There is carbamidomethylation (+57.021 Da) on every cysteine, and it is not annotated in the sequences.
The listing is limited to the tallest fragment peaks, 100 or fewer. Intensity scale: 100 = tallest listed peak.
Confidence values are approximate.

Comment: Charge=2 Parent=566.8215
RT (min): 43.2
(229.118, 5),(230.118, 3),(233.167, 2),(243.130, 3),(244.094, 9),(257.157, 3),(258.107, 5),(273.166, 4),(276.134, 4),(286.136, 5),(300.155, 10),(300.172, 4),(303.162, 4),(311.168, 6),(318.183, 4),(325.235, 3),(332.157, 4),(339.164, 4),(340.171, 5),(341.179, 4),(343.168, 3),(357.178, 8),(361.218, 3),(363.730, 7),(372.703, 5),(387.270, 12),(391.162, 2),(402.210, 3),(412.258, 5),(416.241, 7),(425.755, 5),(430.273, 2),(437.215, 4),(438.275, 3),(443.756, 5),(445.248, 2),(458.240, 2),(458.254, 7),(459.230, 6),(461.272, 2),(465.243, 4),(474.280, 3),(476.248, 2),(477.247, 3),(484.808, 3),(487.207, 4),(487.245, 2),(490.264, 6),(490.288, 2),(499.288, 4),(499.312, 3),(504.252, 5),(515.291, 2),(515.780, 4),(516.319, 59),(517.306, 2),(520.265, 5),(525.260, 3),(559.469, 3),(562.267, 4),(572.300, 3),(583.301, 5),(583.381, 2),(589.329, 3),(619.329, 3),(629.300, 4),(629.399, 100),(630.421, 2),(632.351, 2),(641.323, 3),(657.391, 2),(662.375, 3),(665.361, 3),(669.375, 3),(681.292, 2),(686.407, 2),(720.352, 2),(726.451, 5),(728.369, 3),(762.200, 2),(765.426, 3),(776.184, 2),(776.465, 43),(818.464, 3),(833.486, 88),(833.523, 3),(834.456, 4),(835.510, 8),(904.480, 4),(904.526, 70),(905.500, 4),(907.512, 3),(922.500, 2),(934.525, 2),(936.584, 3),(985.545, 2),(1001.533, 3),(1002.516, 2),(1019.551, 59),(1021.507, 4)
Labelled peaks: 387.270: y3+, 516.319: y4+, 629.399: y5+, 776.465: y6+, 833.486: y7+, 904.526: y8+, 1019.551: y9+, 229.118: b2+, 300.155: b3+, 357.178: b4+, 504.252: b5+, 257.157: y2-NH3+, 499.288: y4-NH3+, 443.756: y8-H2O++, 1001.533: y9-H2O+, 1002.516: y9-NH3+, 339.164: b4-H2O+, 728.369: b7-H2O+, 476.248: a5+, 244.094: internal DAG, 276.134: internal AGF, 318.183: internal GFL, 391.162: internal DAGF
Putative peptide: LDAGFLELVR
Conf.: near certain, 99%
Molecular formula: C52H85N13O15
Monoisotopic mass: 1131.6288 Da
Bonds covered: 7 of 9
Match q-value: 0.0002
Observed mass: 1131.628 Da
Peptide ends: one end was not made by the enzyme
Residues the ladder does not order: L8-R10

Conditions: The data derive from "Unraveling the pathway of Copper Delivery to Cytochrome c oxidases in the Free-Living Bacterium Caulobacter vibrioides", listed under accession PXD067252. Material from Caulobacter vibrioides NA1000 was analysed. Conditions of this sample: strain: NA1000; material: whole cells. Digestion enzyme: trypsin. Data acquired on timsTOF Pro.